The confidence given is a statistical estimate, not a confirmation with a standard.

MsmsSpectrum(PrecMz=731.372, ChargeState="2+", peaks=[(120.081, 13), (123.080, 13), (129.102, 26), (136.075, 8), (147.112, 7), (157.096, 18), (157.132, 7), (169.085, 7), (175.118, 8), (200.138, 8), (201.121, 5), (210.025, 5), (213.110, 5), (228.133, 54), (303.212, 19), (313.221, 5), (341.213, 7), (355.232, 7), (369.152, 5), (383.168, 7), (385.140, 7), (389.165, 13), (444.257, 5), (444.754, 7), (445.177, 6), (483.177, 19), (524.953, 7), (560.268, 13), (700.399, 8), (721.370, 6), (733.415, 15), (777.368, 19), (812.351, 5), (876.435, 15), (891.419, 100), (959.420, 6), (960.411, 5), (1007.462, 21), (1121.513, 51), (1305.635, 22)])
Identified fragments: 175.118 [y1], 303.212 [y2], 777.368 [y6], 876.435 [y7], 1007.462 [y8], 1121.513 [y9], 1305.635 [y11], 157.096 [b2], 228.133 [b3], 341.213 [b4], 129.102 [a2], 200.138 [a3], 313.221 [a4], 201.121 [internal VT]
Best hit: GVAINMVTEEDKR
How sure: 99%
Not ruled out: none found
Modifications: none
Monoisotopic mass: 1460.7293 Da
Matched intensity: 47%
Precursor neutral mass: 1460.729 Da

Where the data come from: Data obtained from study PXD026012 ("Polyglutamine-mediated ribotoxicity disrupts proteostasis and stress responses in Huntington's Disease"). The study covers Homo sapiens and Mus musculus. Polysome or detergent-resistant aggregate proteins precipitated with methanol-chloroform, reduced, alkylated and trypsin digested in urea. Peptides were separated by nanoLC on a C18 EASY-Spray column and analysed by data-dependent MS/MS on a Q Exactive Plus or Orbitrap Elite. Experimental condition: method: HCD, Orbitrap MS/MS peak list (MaxQuant). For digestion, trypsin was used. Charge deconvolution was applied to those fragments whose charge was readable.